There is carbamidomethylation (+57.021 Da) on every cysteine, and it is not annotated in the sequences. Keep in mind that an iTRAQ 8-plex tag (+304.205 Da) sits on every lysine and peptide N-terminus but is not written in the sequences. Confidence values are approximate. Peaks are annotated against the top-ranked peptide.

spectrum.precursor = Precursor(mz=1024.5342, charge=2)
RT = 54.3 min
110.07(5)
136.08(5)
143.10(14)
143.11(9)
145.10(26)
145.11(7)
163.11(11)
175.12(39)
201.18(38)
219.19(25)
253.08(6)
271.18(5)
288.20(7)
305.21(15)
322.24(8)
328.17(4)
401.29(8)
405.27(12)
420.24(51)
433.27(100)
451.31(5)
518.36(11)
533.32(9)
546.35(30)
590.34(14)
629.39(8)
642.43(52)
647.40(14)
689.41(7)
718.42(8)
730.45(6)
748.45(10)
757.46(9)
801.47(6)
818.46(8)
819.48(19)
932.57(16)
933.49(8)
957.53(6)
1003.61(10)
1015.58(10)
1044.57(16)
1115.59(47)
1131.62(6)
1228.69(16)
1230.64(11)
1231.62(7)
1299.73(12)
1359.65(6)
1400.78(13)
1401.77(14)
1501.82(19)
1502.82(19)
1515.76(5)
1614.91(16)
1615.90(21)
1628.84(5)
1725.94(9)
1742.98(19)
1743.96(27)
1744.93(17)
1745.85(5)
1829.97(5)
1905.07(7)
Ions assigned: 175.12 [y1 +R]; 718.42 [y6]; 1115.59 [y9 +SYF]; 1230.64 [y10 +N(+0.98)]; 1359.65 [y11 +E]; 1515.76 [y13 +GV]; 1628.84 [y14 +L]; 420.24 [b1 +D]; 533.32 [b2 +L]; 590.34 [b3 +G]; 689.41 [b4 +V]; 818.46 [b5 +E]; 933.49 [b6 +N(+0.98)]; 136.08 [Imm-Y]
Leading candidate: DLGVEN(+0.98)SYFPIFVSR - almost certain
Mods: deamidation on N6
Chemical formula: C88[13C]7H142N21[15N]O28
Mass error: -1.5 ppm
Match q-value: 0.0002

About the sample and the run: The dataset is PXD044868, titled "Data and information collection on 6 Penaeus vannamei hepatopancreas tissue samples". The material is from Penaeus vannamei. Conditions of this sample: material: hepatopancreas; treatment: white spot syndrome virus infection; time: 12 h post infection. Proteins were proteolysed with trypsin. Instrument = Q Exactive HF.